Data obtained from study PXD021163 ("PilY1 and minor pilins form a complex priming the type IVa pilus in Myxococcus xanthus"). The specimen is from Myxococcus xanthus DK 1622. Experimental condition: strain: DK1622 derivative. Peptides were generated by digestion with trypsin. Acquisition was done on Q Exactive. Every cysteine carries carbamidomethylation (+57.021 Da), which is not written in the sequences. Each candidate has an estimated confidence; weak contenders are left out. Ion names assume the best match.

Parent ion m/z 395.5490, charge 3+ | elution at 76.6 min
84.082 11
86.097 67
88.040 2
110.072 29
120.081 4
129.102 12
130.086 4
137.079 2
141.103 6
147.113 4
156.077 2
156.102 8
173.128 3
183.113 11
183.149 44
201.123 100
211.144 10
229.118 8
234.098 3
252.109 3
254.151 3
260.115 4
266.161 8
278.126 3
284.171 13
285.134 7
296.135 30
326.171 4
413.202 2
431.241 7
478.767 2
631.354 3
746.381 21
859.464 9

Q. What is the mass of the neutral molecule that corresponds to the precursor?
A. Applying (m/z − 1.00728) × 3 yields 1183.625 Da.

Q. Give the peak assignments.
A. a2 (201.123); L/I immonium (86.097); LP-CO internal (183.149); H immonium (110.072); y6 (746.381); y2 (284.171); y1-H2O (129.102); K-NH3 immonium (84.082); LP internal (211.144); y7 (859.464); y2-H2O (266.161); b2 (229.118); y3 (431.241); FH internal (285.134); y1 (147.113); F immonium (120.081); b3 (326.171); y1-NH3 (130.086); y5 (631.354); PIDS internal (413.202); a1 (88.040); y8++ (478.767)

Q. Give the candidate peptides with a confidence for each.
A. DLPIDSLFHK
Reliability: very strong
Alternative assignments: -